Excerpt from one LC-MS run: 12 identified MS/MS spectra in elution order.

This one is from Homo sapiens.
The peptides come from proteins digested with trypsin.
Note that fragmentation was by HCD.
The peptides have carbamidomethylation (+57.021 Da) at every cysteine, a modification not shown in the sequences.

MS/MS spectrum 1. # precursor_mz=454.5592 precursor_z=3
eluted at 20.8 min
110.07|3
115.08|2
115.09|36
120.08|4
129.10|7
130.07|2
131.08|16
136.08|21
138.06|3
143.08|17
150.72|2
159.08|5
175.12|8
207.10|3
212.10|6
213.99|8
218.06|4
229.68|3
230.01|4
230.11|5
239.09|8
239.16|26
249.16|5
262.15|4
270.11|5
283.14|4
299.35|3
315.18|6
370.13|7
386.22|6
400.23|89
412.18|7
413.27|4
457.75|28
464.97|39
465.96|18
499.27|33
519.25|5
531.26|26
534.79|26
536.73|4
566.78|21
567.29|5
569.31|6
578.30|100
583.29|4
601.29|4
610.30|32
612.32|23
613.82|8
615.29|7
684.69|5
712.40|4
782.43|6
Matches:
- AASAM(ox)DAVSRGPGR	0.99
Precursor error: +3.0 ppm
Observed mass: 1360.656 Da
Residues whose order the peaks leave open: A7-V8, S9-R10, G11-G13
Peaks accounted for:
ion	m/z
a2	115.09
internal AS-CO	131.08
b2	143.08
internal AS	159.08
y1	175.12
b3-H2O	212.10
b3	230.11
b4-H2O	283.14
y6++	315.18
y4	386.22
y8++	400.23
y9++	457.75
y10-CH4SO++	499.27
y10++	531.26
y11-CH4SO++	534.79
y11++	566.78
y12-CH4SO++	578.30
y12-H2O++	601.29
y12++	610.30
y6-NH3	612.32
y8-NH3	782.43

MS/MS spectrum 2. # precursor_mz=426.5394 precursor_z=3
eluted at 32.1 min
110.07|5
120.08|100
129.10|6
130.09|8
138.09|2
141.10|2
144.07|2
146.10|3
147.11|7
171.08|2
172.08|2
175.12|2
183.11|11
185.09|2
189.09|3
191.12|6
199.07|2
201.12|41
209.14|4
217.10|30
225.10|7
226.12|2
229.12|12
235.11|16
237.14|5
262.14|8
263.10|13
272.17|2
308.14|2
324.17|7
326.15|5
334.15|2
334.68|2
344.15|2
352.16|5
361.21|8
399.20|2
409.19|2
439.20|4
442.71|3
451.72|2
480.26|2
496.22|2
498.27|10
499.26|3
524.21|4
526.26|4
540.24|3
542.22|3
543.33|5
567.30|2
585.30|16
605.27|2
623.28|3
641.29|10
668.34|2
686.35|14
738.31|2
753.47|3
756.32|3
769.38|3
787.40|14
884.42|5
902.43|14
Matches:
- FDLN(deam)TTSHVDK	0.99
Precursor error: +2.2 ppm
Observed mass: 1276.596 Da
Residues whose order the peaks leave open: F1-D2
Peaks accounted for:
ion	m/z
H immonium	110.07
F immonium	120.08
y1-H2O	129.10
y1-NH3	130.09
y1	147.11
internal TS-H2O	171.08
internal TS	189.09
internal DL-CO	201.12
internal HV-CO	209.14
internal SH	225.10
internal DL	229.12
a2	235.11
internal HV	237.14
y2	262.14
b2	263.10
internal TSH-H2O	308.14
internal SHV	324.17
internal TSH	326.15
y6-H2O++	334.68
internal DLN(deam)	344.15
internal HVD	352.16
y3	361.21
internal SHVD	439.20
y8-H2O++	442.71
y8++	451.72
y4-H2O	480.26
y4	498.27
y5-H2O	567.30
y5	585.30
y6-H2O	668.34
y6	686.35
y7-H2O	769.38
y7	787.40
y8-H2O	884.42
y8	902.43

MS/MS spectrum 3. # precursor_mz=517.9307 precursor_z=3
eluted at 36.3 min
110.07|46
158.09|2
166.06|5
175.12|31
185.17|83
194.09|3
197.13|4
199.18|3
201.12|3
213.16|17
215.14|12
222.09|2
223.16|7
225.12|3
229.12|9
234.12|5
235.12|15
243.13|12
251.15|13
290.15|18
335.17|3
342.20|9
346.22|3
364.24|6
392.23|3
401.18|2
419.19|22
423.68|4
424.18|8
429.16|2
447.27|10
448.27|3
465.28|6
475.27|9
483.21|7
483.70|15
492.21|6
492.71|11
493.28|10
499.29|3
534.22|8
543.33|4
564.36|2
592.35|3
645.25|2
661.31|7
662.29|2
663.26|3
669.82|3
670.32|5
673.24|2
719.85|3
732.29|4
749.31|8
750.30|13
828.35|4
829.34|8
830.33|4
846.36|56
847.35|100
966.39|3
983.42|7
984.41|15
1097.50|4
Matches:
- LVELIHPSQ(deam)DEDR	0.99
Precursor error: +8.1 ppm
Observed mass: 1550.770 Da
Residues whose order the peaks leave open: none
Peaks accounted for:
ion	m/z
H immonium	110.07
y1-NH3	158.09
y1	175.12
a2	185.17
internal VE-CO	201.12
b2	213.16
internal EL-CO	215.14
internal IH-CO	223.16
internal EL-H2O	225.12
internal VE	229.12
internal HP	235.12
internal EL	243.13
internal IH	251.15
y2	290.15
b3	342.20
internal LIH	364.24
y3-H2O	401.18
y3	419.19
y7++	424.18
internal PSQ(deam)D	429.16
y8-H2O++	483.70
y8++	492.71
internal ELIH	493.28
y4	534.22
y5-H2O	645.25
y11-H2O++	661.31
y5	663.26
y11++	670.32
y12++	719.85
y6-H2O	732.29
y6	750.30
y7-H2O	829.34
y7-NH3	830.33
y7	847.35
y8-H2O	966.39
y8	984.41
y9	1097.50

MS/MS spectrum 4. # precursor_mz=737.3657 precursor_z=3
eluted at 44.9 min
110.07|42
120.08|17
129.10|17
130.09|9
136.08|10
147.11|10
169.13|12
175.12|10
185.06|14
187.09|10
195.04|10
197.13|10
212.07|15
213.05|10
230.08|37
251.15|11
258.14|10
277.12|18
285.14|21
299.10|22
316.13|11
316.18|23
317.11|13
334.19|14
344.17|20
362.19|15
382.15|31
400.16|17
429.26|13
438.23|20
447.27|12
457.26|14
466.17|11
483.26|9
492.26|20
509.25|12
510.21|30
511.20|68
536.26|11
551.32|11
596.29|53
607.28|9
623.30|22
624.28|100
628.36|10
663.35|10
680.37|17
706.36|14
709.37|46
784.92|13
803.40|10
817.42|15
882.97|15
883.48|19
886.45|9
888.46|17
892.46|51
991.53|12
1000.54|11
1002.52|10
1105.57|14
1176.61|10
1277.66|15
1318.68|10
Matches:
- DNSQ(deam)PVHLESTIAHEIYQK	0.90
- DNSQPVHLESTIAHEIYQK selected as M+1	0.10
Precursor error: +4.6 ppm
Observed mass: 2209.075 Da
Residues whose order the peaks leave open: D1-N2, P5-V6, H7-L8, E9-I12, Y17-Q18
Peaks accounted for (top candidate):
ion	m/z
H immonium	110.07
y1-H2O	129.10
y1-NH3	130.09
Y immonium	136.08
y1	147.11
b2-H2O	212.07
b2-NH3	213.05
b2	230.08
y2-NH3	258.14
b3-H2O	299.10
b3	317.11
internal PVH	334.19
y3	438.23
internal PVHL	447.27
y8-H2O++	492.26
y4	551.32
y5-NH3	663.35
y5	680.37
y13++	784.92
y6	817.42
y15++	882.97
y15++ iso1	883.48
y7	888.46
y11	1318.68

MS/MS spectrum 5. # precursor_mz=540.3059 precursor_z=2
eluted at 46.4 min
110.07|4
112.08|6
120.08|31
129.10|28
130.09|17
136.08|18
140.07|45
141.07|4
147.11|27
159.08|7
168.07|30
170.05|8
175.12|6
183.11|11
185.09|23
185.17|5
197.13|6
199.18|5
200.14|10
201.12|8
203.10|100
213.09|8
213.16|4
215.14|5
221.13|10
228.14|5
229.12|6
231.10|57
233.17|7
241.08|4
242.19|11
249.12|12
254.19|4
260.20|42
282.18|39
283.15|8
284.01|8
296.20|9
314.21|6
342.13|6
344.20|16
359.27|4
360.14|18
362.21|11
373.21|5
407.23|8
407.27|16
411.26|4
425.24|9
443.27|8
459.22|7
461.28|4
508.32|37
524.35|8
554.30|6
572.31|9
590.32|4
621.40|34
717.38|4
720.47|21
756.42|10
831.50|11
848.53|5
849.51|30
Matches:
- TEQ(deam)VITFLK	0.99
Precursor error: +5.8 ppm
Observed mass: 1078.597 Da
Residues whose order the peaks leave open: T1-E2, T6-F7
Peaks accounted for:
ion	m/z
F immonium	120.08
y1-H2O	129.10
y1-NH3	130.09
y1	147.11
internal VI-CO	185.17
internal IT-H2O	197.13
internal Q(deam)V-CO	201.12
a2	203.10
b2-H2O	213.09
internal VI	213.16
internal IT	215.14
internal TF-CO	221.13
internal Q(deam)V	229.12
b2	231.10
y2-H2O	242.19
internal TF	249.12
y2	260.20
internal VIT-H2O	296.20
internal VIT	314.21
b3-H2O	342.13
internal ITF-H2O	344.20
b3	360.14
internal ITF	362.21
internal VITF	461.28
y4	508.32
y5	621.40
y6	720.47
y7-H2O	831.50
y7	849.51

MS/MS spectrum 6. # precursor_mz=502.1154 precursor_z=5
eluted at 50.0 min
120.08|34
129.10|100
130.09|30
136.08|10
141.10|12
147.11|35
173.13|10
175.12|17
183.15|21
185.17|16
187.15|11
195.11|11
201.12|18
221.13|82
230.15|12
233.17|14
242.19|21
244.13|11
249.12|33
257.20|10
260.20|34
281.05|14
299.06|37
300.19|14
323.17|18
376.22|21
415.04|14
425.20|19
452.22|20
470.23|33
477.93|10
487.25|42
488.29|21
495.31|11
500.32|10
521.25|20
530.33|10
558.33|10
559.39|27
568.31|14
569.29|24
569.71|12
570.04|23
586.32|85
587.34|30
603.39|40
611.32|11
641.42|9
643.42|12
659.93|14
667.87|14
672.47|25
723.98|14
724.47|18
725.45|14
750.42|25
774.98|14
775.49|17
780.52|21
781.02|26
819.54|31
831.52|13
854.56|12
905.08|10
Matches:
- KTEQVITFLKKKDKFISLVLK	0.99
Precursor error: +4.3 ppm
Observed mass: 2505.541 Da
Residues whose order the peaks leave open: K1-T2, E3-Q4, K11-K14, S17-V19
Peaks accounted for:
ion	m/z
F immonium	120.08
y1-H2O	129.10
y1-NH3	130.09
y1	147.11
b2	230.15
y2-H2O	242.19
b4++	244.13
y2	260.20
internal SLV	300.19
b4-NH3	470.23
b4	487.25
internal KKKD	500.32
a5	558.33
y5	559.39
b5-H2O	568.31
b5-NH3	569.29
y14+++	569.71
y14+++ iso1	570.04
b5	586.32
y15+++	603.39
y11++	659.93
y6	672.47
y12++	723.98
y13++	780.52
y13++ iso1	781.02
y7	819.54

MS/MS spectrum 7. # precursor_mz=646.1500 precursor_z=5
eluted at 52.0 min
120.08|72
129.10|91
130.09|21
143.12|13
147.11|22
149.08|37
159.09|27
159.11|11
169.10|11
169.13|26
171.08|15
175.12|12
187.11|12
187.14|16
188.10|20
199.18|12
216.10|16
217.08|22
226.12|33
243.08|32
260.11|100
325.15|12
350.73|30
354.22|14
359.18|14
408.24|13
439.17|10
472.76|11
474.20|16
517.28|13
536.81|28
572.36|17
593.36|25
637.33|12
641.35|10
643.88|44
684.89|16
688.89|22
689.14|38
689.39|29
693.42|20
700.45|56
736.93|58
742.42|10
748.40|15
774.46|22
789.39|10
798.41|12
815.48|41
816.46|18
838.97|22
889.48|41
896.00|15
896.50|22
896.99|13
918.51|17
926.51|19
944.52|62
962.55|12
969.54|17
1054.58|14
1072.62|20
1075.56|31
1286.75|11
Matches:
- MQVDPQKYKGIFNGFSVTLKEDGVRGLAK selected as M+1	0.90
Observed mass: 3225.714 Da (M+1 peak)
Residues whose order the peaks leave open: M1-Q2, P5-K9, G10-I11, G14-F15, G23-A28
Peaks accounted for:
ion	m/z
F immonium	120.08
y1-H2O	129.10
y1-NH3	130.09
y1	147.11
internal SV-CO	159.11
internal SV-H2O	169.10
internal SV	187.11
internal PQ	226.12
b2-NH3	243.08
b2	260.11
y7++	350.73
internal PQK	354.22
b3	359.18
y8++	408.24
y9++	472.76
b4	474.20
internal PQKY	517.28
y10++	536.81
y11++	593.36
y12++	643.88
y13++	693.42
y7	700.45
y14++	736.93
y8	815.48
y16++	838.97
y17++	896.00
y17++ iso1	896.50
y9-H2O	926.51
y9	944.52
y18++	969.54
y20++	1054.58
y10	1072.62
y12	1286.75

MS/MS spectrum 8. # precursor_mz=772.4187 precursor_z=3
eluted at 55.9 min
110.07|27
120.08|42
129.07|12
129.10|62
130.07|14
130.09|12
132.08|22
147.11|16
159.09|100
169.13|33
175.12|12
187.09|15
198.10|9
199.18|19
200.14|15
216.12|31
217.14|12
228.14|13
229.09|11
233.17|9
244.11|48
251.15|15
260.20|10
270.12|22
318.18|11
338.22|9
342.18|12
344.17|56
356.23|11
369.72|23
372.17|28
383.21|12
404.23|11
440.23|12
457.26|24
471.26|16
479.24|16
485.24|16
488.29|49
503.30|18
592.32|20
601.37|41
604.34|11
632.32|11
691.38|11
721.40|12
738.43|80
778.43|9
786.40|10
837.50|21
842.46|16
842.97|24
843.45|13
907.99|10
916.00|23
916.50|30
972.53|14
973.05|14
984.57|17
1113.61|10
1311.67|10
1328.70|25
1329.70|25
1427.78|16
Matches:
- GAGWLFGAKVTNEFVHINNLK	0.99
Precursor error: +5.2 ppm
Observed mass: 2314.234 Da
Residues whose order the peaks leave open: G1-A2, G3-W4, G7-A8, T11-N12
Peaks accounted for:
ion	m/z
H immonium	110.07
F immonium	120.08
b2	129.07
y1-H2O	129.10
y1-NH3	130.09
y1	147.11
W immonium	159.09
internal AK	200.14
internal GW-CO	216.12
internal IN	228.14
internal NN	229.09
internal GW	244.11
internal HI	251.15
y2	260.20
internal LFG	318.18
internal INN	342.18
a4	344.17
y3-H2O	356.23
y6++	369.72
b4	372.17
internal FGAK	404.23
y4-NH3	471.26
internal HINN	479.24
y4	488.29
y5	601.37
b6	632.32
y6-NH3	721.40
y6	738.43
y13++	778.43
y7	837.50
y15++	842.46
y15++ iso1	842.97
y16++	916.00
y16++ iso1	916.50
y17++	972.53
y8	984.57
y9	1113.61
y11-NH3	1311.67
y11	1328.70
y11 iso1	1329.70
y12	1427.78

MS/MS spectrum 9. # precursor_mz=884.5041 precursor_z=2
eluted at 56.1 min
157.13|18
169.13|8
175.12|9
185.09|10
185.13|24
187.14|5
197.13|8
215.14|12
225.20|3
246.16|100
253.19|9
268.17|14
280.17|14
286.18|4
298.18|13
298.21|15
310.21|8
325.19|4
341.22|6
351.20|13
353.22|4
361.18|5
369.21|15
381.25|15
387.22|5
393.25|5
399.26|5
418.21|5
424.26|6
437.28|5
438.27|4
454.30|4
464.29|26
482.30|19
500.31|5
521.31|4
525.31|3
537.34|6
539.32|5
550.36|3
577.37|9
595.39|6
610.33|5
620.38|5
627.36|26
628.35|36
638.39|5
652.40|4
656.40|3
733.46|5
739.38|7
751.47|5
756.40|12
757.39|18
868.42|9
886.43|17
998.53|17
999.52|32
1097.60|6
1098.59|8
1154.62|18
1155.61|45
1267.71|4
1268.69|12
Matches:
- AILTTIGVLEEPLGN(deam)AR	0.90
Precursor error: +8.9 ppm
Observed mass: 1766.994 Da
Residues whose order the peaks leave open: A1-I2, P12-L13
Peaks accounted for:
ion	m/z
a2	157.13
y1	175.12
b2	185.13
internal LT-CO	187.14
internal LT-H2O	197.13
internal LT	215.14
y2	246.16
internal PLG	268.17
b3	298.21
y3	361.18
b4-H2O	381.25
b4	399.26
y4	418.21
b5-H2O	482.30
b5	500.31
b6-H2O	595.39
y6	628.35
b7-H2O	652.40
y7-H2O	739.38
b8-H2O	751.47
y7	757.39
y8-H2O	868.42
y8	886.43
y9	999.52
y10	1098.59
y11	1155.61
y12	1268.69

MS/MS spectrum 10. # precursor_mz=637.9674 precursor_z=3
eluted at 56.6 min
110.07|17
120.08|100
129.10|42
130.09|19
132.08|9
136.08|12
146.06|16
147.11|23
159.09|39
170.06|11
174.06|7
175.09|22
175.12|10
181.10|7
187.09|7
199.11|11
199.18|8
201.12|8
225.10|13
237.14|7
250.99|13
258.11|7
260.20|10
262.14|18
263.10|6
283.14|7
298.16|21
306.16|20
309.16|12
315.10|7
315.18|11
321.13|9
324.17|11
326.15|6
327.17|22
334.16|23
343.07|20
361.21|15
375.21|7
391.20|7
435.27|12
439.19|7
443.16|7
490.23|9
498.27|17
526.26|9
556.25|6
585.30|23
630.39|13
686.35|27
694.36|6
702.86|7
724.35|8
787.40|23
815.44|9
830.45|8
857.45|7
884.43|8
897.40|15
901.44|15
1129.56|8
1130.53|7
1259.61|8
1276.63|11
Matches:
- (carb)-MFWKFDLNTTSHVDK	0.90
Precursor error: -9.5 ppm
Observed mass: 1910.880 Da
Residues whose order the peaks leave open: M1-W3, D6-L7
Peaks accounted for:
ion	m/z
H immonium	110.07
F immonium	120.08
y1-H2O	129.10
y1-NH3	130.09
y1	147.11
W immonium	159.09
internal SH	225.10
internal HV	237.14
y2	262.14
internal FD	263.10
internal FW-CO	306.16
internal WK	315.18
internal SHV	324.17
internal TSH	326.15
internal FW	334.16
y3	361.21
internal KFD	391.20
internal SHVD	439.19
internal FDLN	490.23
y4	498.27
y5	585.30
y6	686.35
y12-NH3++	694.36
y12++	702.86
y7	787.40
y8	901.44
y10	1129.56
y11	1276.63

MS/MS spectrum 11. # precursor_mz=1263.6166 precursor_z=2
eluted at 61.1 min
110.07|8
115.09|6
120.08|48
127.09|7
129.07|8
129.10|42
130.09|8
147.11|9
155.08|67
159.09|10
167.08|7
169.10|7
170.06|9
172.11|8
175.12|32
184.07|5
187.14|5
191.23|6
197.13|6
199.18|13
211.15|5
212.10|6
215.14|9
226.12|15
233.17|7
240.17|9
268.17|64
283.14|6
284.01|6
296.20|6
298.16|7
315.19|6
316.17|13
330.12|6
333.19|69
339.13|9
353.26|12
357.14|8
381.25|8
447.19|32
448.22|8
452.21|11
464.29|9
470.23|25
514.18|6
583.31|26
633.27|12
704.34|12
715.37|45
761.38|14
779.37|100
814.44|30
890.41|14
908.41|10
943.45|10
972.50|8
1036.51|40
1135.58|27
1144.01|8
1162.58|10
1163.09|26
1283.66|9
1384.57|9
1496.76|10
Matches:
- SDPGLLTNTMDVFVKEPSFDWK	0.99
Precursor error: +1.5 ppm
Observed mass: 2525.219 Da
Residues whose order the peaks leave open: S1-D2, P3-G4, T7-M10, D11-F13, P17-F19
Peaks accounted for:
ion	m/z
F immonium	120.08
internal PG-CO	127.09
y1-H2O	129.10
y1-NH3	130.09
y1	147.11
internal PG	155.08
W immonium	159.09
internal LT-CO	187.14
internal LT-H2O	197.13
internal LT	215.14
internal PGL	268.17
y2-NH3	316.17
y2	333.19
b4-H2O	339.13
b4	357.14
internal PGLL	381.25
internal TMDV	447.19
y3	448.22
b5-H2O	452.21
b5	470.23
b6	583.31
internal PSFDW	633.27
y6-H2O	761.38
y6	779.37
y7-H2O	890.41
y7	908.41
y8	1036.51
y9	1135.58
y20++	1162.58
y12	1496.76

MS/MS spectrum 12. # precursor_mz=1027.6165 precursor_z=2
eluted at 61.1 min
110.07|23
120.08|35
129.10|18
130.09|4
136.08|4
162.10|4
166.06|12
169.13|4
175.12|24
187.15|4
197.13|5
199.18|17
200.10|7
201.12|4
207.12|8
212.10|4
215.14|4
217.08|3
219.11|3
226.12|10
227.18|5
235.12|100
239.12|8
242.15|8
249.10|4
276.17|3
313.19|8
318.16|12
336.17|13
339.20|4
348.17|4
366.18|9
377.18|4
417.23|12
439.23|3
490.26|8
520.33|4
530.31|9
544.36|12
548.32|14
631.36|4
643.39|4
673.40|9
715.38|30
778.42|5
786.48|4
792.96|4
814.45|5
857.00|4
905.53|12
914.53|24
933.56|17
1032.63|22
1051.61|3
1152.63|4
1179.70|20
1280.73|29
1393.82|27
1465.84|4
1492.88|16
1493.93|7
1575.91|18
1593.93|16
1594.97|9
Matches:
- LIPHTVLTFVFLEQLRK	0.99
Precursor error: +4.7 ppm
Observed mass: 2053.218 Da
Residues whose order the peaks leave open: P3-H4, Q14-K17
Peaks accounted for:
ion	m/z
H immonium	110.07
F immonium	120.08
y1-H2O	129.10
y1-NH3	130.09
internal LT-CO	187.15
internal LT-H2O	197.13
a2	199.18
internal TV	201.12
internal PH-CO	207.12
internal LT	215.14
b2	227.18
internal PH	235.12
internal HT	239.12
internal QL	242.15
internal PHT-H2O	318.16
internal PHT	336.17
y4	544.36
internal PHTVL	548.32
b6-H2O	643.39
y5	673.40
y6	786.48
y14-H2O++	857.00
y15-H2O++	905.53
y15++	914.53
y7	933.56
y8	1032.63
y9	1179.70
y10	1280.73
y11	1393.82
y12	1492.88
y13-H2O	1575.91
y13	1593.93